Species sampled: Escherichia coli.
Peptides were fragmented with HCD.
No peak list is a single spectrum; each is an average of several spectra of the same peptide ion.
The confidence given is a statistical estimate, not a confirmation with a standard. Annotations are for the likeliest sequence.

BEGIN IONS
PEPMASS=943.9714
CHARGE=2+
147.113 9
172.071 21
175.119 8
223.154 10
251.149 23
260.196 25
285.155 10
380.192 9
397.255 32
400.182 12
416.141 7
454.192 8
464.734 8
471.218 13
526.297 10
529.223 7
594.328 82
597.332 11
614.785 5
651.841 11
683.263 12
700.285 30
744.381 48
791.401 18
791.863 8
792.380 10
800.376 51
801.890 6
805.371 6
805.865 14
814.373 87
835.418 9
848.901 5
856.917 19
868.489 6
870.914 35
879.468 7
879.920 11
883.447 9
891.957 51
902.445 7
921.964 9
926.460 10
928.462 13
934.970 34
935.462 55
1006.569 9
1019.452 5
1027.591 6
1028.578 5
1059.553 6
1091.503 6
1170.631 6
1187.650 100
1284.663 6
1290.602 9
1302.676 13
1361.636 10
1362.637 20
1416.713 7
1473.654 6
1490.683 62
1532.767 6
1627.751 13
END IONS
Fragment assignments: y1 (147.113), y2 (260.196), y3 (397.255), y4 (526.297), y5 (597.332), y8 (868.489), y10 (1187.650), y10++ (594.328), y11 (1302.676), y11++ (651.841), y12 (1416.713), y13++ (744.381), y14++ (801.890), b2 (172.071), b3 (285.155), b4 (400.182), b5 (471.218), b7 (700.285), b9 (1019.452), b12 (1290.602), b13 (1361.636), b14 (1490.683), b15 (1627.751), b15++ (814.373), b16++ (870.914), y9-H2O (1006.569), y10-NH3 (1170.631), y11-H2O (1284.663), b5-NH3 (454.192), b7-NH3 (683.263), b14-NH3 (1473.654), b15-H2O++ (805.371), b15-NH3++ (805.865), p-H2O++ (934.970), p-NH3++ (935.462), HI-CO internal (223.154), HI internal (251.149), EHI internal (380.192), DANN[+0.9840] internal (416.141)
First choice: GNLDANN[+0.9840]YRTGIAEHIK
Probability: 0.99
Lower-ranked matches: none close
Monoisotopic mass: 1885.9282 Da; Backbone bonds with an ion: 12 of 16; Protein match: 5-methyltetrahydropteroyltriglutamate--homocysteine methyltransferase (metE, P25665); Residues whose order the peaks leave open: G1-N2, Y8-R9, T10-I12